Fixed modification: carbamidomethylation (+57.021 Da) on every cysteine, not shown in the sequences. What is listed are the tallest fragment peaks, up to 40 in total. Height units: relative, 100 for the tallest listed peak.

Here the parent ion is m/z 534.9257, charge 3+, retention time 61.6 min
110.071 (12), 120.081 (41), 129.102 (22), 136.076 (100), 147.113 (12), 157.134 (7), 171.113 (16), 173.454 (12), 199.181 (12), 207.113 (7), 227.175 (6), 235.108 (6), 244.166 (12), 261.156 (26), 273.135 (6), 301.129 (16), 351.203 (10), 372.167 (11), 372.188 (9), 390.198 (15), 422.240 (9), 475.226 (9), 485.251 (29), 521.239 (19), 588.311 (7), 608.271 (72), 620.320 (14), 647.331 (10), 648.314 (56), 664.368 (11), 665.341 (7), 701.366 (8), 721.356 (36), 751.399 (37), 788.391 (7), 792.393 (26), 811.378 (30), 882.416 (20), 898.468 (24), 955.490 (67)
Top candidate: HYALYYALSMEGGK, probability 99%
Chemical formula: C74H107N17O21S
Calculated mass: 1601.7548 Da
Precursor error: +0.3 ppm
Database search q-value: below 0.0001
Assigned peaks:
- 147.113: y1 +K
- 261.156: y3 +GG
- 390.198: y4 +E
- 521.239: y5 +M
- 608.271: y6 +S
- 721.356: y7 +L
- 792.393: y8 +A
- 301.129: b2 +HY
- 372.167: b3 +A
- 485.251: b4 +L
- 648.314: b5 +Y
- 811.378: b6 +Y
- 882.416: b7 +A
- 129.102: y1-H2O
- 372.188: y4-H2O
- 273.135: a2
- 620.320: a5
- 207.113: int. YA-CO
- 235.108: int. YA
- 110.071: H immonium
- 136.076: Y immonium

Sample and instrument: Organisms in this study: Sulfurospirillum multivorans and Sulfurospirillum cavolei NBRC 109482. Proteomics of Sulfurospirillum multivorans and Sulfurospirillum cavolei to study fermentative hydrogen production. Cells were grown on pyruvate alone (fermentation) or pyruvate with fumarate as electron acceptor (respiration), and their proteomes were compared to identify the hydrogenase and enzymes involved in fermentation. Recorded for this sample: material: cells; extract: crude extract, short SDS gel cleanup. Cleaved with trypsin. Setup: Orbitrap Fusion, HCD.